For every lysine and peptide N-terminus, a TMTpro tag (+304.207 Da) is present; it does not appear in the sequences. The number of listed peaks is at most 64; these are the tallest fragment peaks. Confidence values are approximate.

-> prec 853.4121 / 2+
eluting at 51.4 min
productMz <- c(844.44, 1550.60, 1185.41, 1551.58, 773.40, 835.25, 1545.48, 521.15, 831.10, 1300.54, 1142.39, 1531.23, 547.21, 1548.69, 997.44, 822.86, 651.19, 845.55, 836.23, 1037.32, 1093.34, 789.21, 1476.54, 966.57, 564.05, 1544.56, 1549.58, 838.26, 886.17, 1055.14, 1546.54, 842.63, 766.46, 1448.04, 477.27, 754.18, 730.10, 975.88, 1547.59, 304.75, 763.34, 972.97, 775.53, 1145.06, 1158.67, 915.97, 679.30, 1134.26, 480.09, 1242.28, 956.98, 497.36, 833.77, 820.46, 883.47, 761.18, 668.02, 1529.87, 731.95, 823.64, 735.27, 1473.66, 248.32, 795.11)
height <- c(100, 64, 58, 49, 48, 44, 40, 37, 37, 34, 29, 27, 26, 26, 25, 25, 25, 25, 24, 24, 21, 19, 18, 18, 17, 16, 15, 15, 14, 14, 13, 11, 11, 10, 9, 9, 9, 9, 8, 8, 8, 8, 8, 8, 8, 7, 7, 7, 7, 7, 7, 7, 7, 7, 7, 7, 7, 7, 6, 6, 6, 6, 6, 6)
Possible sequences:
  TDSTSSTASSTSNR	0.99
PTMs: only the fixed ones
Elemental formula: C59[13C]7H113N19[15N]2O31
Calculated monoisotopic mass: 1704.8087 Da
Precursor error: +0.6 ppm
Share of listed intensity explained: 33%
Protein: Phosphoinositide 3-kinase adapter protein 1 (PIK3AP1, Q6ZUJ8)
Species: Homo sapiens
Observed mass: 1704.810 Da
Residues whose order the peaks leave open: S3-T4, T7-A8, T11-R14
Identified fragments: 477.27: y4+, 564.05: y5+, 651.19: y6+, 997.44: y10+, 1185.41: y12+, 1300.54: y13+, 521.15: b2+, 883.47: b6+, 1142.39: b9+, 547.21: y5-NH3+, 1037.32: b8-H2O+, 844.44: prec-H2O++

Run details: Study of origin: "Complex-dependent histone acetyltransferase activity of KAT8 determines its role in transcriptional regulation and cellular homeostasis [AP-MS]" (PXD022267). Species: Homo sapiens. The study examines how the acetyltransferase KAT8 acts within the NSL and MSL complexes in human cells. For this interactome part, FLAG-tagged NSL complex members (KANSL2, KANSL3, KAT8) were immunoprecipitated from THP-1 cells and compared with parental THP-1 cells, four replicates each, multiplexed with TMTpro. Sample conditions: strain: THP-1; material: cells, anti-FLAG immunoprecipitate; treatment: anti-FLAG pull-down; mixed bait: parental, FLAG-KANSL2, FLAG-KANSL3, FLAG-KAT8. The proteins had been digested by trypsin. Run on Orbitrap Fusion Lumos, fragmented with CID. Fragment tolerance: 0.5 m/z.